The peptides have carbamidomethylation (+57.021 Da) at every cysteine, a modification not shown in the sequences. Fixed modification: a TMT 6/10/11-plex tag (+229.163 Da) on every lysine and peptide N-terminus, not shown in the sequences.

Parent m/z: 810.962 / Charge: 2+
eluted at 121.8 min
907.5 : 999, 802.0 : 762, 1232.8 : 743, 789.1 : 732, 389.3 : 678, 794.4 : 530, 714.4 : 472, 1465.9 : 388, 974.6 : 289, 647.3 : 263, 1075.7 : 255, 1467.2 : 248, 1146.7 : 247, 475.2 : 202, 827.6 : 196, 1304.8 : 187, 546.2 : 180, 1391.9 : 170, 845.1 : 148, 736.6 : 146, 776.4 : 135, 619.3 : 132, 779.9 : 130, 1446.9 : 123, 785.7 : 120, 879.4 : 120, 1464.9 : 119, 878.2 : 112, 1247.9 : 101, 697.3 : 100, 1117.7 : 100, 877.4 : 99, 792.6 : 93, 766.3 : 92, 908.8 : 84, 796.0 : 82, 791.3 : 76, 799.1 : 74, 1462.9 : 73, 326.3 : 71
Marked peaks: 389.3 = y3; 714.4 = y6; 827.6 = y7; 974.6 = y8; 1075.7 = y9; 1146.7 = y10; 1247.9 = y11; 1304.8 = y12; 475.2 = b3; 546.2 = b4; 647.3 = b5; 794.4 = b6; 907.5 = b7; 1117.7 = b9; 1232.8 = b10; 1446.9 = b12; 776.4 = b6-H2O; 802.0 = p-H2O²⁺
Shortlist: {"SGTATFLPLDTLR": "confident"}
Formula: C70[13C]4H122N17[15N]O22
Calculated mass: 1619.9086 Da
Matched intensity: 65%
Bond coverage: 10 of 12
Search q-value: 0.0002
Precursor neutral mass: 1619.909 Da

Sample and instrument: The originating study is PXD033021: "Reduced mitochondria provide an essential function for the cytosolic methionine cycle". Sample: Paratrimastix pyriformis. The sample: material: cells; tmt channels: differential centrifugation subcellular fractions (LOPIT). Protein digestion was performed with trypsin. Instrument: Orbitrap Fusion; fragmentation: CID. Fragment masses are of low resolution, good to about 0.5 m/z.